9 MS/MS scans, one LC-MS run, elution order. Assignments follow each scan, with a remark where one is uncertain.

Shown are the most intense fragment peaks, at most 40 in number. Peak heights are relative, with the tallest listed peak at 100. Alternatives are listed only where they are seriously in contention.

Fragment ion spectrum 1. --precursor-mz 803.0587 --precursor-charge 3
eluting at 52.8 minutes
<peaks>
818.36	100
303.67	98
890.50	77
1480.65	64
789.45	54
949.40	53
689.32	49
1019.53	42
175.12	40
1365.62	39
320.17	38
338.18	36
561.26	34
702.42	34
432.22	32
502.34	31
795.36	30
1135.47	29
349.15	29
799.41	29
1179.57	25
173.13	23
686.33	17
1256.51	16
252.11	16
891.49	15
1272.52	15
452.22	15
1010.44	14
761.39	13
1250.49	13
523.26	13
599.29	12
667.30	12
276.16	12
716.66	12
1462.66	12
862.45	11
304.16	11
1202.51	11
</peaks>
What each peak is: y1 +R (175.12) | y2 +T (276.16) | y4 +LL (502.34) | y6 +AE (702.42) | y7 +S (789.45) | y8 +T (890.50) | y9 +E (1019.53) | y10 +C[+57.0215] (1179.57) | y12 +GE (1365.62) | y13 +N[+0.9840] (1480.65) | b3 +SLH (338.18) | b4 +N (452.22) | b5 +A (523.26) | b6 +Y (686.33) | b7 +L (799.41) | y13-H2O (1462.66) | b3-H2O (320.17) | a2 (173.13) | int(HN) (252.11) | int(NAY) (349.15)
Sequences that fit:
#1 SLHNAYLKN[+0.9840]GEC[+57.0215]ETSAELLTR (prob. 0.85)
PTMs: deamidation on N9 and carbamidomethylation on C12
Chemical formula: C101H163N29O37S
Precursor error: +2.4 ppm
Backbone bonds with an ion: 15 of 20
Order not fixed by the main ion series: S1-H3, G10-E11, A16-E17

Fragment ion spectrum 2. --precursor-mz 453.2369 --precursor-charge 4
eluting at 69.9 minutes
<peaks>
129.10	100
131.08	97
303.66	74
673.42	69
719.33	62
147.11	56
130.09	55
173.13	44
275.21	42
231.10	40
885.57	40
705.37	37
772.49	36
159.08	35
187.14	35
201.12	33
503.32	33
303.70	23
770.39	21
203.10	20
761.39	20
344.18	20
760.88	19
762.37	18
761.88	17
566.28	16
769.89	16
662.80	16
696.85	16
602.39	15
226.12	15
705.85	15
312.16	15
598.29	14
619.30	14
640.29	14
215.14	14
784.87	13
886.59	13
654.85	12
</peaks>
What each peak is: y1 +K (147.11) | y5 (640.29) | y10^2 (598.29) | y11^2 +I (654.85) | y12^2 +T (705.37) | y13^2 +E (769.89) | y15^3 +SA (566.28) | b2 +IS (201.12) | y1-H2O (129.10) | y1-NH3 (130.09) | y12-NH3^2 (696.85) | y13-H2O^2 (760.88) | y13-NH3^2 (761.39) | a2 (173.13) | int(ETI) (344.18) | y13^2 isotope (770.39)
Sequences that fit:
#1 ISAETIIKEQGLDNLK with a calcium ion in place of two protons (+37.947 Da); the site is not settled (prob. 0.90)

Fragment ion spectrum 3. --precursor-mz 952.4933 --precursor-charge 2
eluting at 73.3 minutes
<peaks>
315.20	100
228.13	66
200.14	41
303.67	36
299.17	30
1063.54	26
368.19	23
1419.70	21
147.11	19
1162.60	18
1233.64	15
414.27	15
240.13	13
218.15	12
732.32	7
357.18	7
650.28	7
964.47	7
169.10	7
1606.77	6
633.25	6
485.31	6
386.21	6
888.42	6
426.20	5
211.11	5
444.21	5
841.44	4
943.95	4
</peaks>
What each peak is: y1 +K (147.11) | y2 +A (218.15) | y3 +P (315.20) | y4 +V (414.27) | y5 +A (485.31) | y9 (964.47) | y10 +V (1063.54) | y11 +V (1162.60) | y12 +A (1233.64) | b2 +NL (228.13) | b3 +A (299.17) | b4 +S (386.21) | b9 (841.44) | b2-NH3 (211.11) | b4-H2O (368.19) | a2 (200.14) | int(PA) (169.10) | int(VDAA) (357.18)
Sequences that fit:
#1 NLASVDAAVVNN[+0.9840]SYAVPAK (prob. 0.50)
#2 NLASVDAAVVN[+0.9840]NSYAVPAK (prob. 0.50)
Positional isomers that this scan does not fully resolve.

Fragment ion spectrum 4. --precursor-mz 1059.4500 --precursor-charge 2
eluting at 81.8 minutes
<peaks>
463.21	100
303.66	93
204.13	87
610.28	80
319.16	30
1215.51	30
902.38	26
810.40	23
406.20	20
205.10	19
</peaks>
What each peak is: y2 +GK (204.13) | y3 +D (319.16) | y4 +S (406.20) | y5 +G (463.21) | y6 +F (610.28) | y8 +SL (810.40) | y11 +C[+57.0215]NM (1215.51) | b2 +FG (205.10) | b9 (902.38)
Sequences that fit:
#1 FGIN[+0.9840]GSGMHC[+57.0215]NMSLFGSDGK at M+1 (prob. 0.90)
PTMs: deamidation on N4 and carbamidomethylation on C10
Chemical formula: C88H133N25O30S3
Backbone bonds with an ion: 8 of 19
Order not fixed by the main ion series: F1-G2, I3-H9, C10-M12, S13-L14, G19-K20

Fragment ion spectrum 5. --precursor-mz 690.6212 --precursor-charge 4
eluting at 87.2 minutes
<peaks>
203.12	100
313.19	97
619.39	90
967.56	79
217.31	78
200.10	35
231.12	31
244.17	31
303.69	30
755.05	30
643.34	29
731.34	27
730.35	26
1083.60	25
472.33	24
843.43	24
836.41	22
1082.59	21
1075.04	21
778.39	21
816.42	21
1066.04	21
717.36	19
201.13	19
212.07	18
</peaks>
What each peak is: y4 (472.33) | y5 +F (619.39) | y8 +GYK (967.56) | y9 +N[+0.9840] (1082.59) | y18^2 (1075.04) | y20^3 +AI (778.39) | b3 +LAQ (313.19) | y18-H2O^2 (1066.04)
Sequences that fit:
#1 LAQLAIEELRHETGDN[+0.9840]GYKFIAIR at M+1 (prob. 0.90)
PTMs: deamidation on N16
Chemical formula: C123H196N34O38
Backbone bonds with an ion: 7 of 23
Order not fixed by the main ion series: L1-Q3, A5-I6, E7-D15, G17-K19, I21-R24

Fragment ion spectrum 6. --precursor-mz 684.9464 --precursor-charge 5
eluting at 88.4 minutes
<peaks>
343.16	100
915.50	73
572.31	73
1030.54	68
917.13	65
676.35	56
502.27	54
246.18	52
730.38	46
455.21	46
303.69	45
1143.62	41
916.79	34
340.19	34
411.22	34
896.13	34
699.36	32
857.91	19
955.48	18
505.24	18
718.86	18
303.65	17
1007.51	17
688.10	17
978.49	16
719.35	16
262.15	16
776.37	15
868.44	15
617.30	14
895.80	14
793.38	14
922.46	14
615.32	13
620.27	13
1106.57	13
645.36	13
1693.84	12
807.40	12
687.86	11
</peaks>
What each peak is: y2 +VK (246.18) | y6 (645.36) | y13^2 (718.86) | y14^2 +D (776.37) | y15^2 +Y (857.91) | y17^2 +LK (978.49) | y24^3 (916.79) | b3 +IND (343.16) | y24^3 isotope (917.13)
Sequences that fit:
#1 INDLTDPNM[+15.9949]LAHLLKYDSTQGRFDGNVEVK at M+1 (prob. 0.85)
PTMs: oxidation on M9
Chemical formula: C148H235N41O50S
Backbone bonds with an ion: 8 of 29
Order not fixed by the main ion series: I1-D3, L4-D6, P7-L13, L14-K15, S18-D24, G25-E28, V29-K30

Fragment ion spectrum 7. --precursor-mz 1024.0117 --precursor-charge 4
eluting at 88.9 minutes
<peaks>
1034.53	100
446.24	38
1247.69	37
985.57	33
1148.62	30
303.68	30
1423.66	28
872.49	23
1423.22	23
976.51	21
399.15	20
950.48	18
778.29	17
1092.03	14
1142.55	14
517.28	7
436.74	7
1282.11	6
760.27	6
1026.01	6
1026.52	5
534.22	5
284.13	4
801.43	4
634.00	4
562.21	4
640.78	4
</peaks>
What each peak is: y8 (976.51) | y17^2 (950.48) | y17^3 (634.00) | y19^2 +PA (1034.53) | y20^2 +D (1092.03) | y21^2 +T (1142.55) | b8 (801.43) | b9 +A (872.49) | b9^2 (436.74) | b10 +I (985.57) | b11 +Y (1148.62) | b12 +V (1247.69) | y19-NH3^2 (1026.01) | int(PADD) (399.15) | int(PADDY) (562.21)
Sequences that fit:
#1 KGSVTSIQAIYVPADDYTDPAPATAFAHLDSTTNLERR at M+1 (prob. 0.90)
PTMs: none
Chemical formula: C179H279N49O61
Backbone bonds with an ion: 10 of 37
Order not fixed by the main ion series: K1-Q8, P13-Y17, P20-A21, P22-D30, S31-R38

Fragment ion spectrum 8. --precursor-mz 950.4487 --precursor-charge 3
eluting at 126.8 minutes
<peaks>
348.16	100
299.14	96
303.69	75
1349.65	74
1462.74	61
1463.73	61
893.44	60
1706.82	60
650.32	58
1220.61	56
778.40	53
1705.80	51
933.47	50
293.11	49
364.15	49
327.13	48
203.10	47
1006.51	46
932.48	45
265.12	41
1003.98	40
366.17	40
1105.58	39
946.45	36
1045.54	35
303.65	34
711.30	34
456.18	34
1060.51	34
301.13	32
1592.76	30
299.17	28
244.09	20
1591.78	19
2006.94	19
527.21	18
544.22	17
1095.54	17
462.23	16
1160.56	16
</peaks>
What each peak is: y3 +WEK (462.23) | y5 +ST (650.32) | y6 +K (778.40) | y7 +D (893.44) | y8 +I (1006.51) | y9 +V (1105.58) | y10 +D (1220.61) | y11 +E (1349.65) | y12 +I (1462.74) | y13 +E (1591.78) | y14 +N (1705.80) | y15^2 +W (946.45) | y16 +N[+0.9840] (2006.94) | y16^2 (1003.98) | y17^2 +I (1060.51) | y19^2 +EA (1160.56) | b2 +TT (203.10) | b3 +Y (366.17) | b3-H2O (348.16) | b6-H2O (711.30) | int(NE) (244.09) | int(TY) (265.12) | int(YE) (293.11) | int(YY-CO) (299.14) | int(WN) (301.13) | int(YY) (327.13) | int(YEA) (364.15) | int(YYE) (456.18) | y14 isotope (1706.82)
Sequences that fit:
#1 TTYYEAIN[+0.9840]WNEIEDVIDKSTWEK at M+1 (prob. 0.80)
#2 TTYYEAINWN[+0.9840]EIEDVIDKSTWEK at M+1 (prob. 0.05)

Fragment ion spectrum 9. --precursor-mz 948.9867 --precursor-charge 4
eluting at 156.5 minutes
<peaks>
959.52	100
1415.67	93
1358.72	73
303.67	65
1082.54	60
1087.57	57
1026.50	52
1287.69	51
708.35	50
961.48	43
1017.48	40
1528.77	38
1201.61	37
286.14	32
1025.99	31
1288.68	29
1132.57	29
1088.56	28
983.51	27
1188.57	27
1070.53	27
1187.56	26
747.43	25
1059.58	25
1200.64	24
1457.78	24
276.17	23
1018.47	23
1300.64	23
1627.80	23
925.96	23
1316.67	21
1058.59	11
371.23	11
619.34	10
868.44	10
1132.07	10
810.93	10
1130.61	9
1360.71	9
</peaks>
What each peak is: y2 +TR (276.17) | y5 +TIE (619.34) | y6 +K (747.43) | y8 +PD (959.52) | y9 +Q (1087.57) | y10 +I (1200.64) | y11 +S (1287.69) | y12 +A (1358.72) | y13 +V (1457.78) | y14^2 +Y (810.93) | y15^2 +D (868.44) | y16^2 +D (925.96) | y17^2 +A (961.48) | y18^2 +E (1025.99) | y19^2 +I (1082.54) | y20^2 +V (1132.07) | b3 +VEG (286.14) | b9 (983.51) | b10 +S (1070.53) | b11 +M (1201.61) | b12 +V (1300.64) | b13 +D (1415.67) | b13^2 (708.35) | b14 +L (1528.77) | b15 +V (1627.80) | y18-NH3^2 (1017.48) | int(VASI) (371.23) | y18^2 isotope (1026.50) | y20^2 isotope (1132.57)
Sequences that fit:
#1 VEGIGERIESMVDLVIEADDYVASIQPDKTIETR at M+2 (prob. 0.99)
PTMs: none
Chemical formula: C163H268N42O59S
Backbone bonds with an ion: 22 of 33
Order not fixed by the main ion series: V1-G3, I4-E9, P27-D28, T30-E32, T33-R34

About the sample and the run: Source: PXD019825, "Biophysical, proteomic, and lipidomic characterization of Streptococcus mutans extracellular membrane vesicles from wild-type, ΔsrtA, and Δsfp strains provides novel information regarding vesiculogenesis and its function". Sample organism: Streptococcus mutans serotype C. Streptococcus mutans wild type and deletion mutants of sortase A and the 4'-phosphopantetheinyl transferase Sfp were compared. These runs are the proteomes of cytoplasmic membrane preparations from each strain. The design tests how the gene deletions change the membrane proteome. Experimental condition: material: cytoplasmic membrane; medium: Terleckyj defined medium; genotype: wild type. The protease used was trypsin. Run on Q Exactive HF.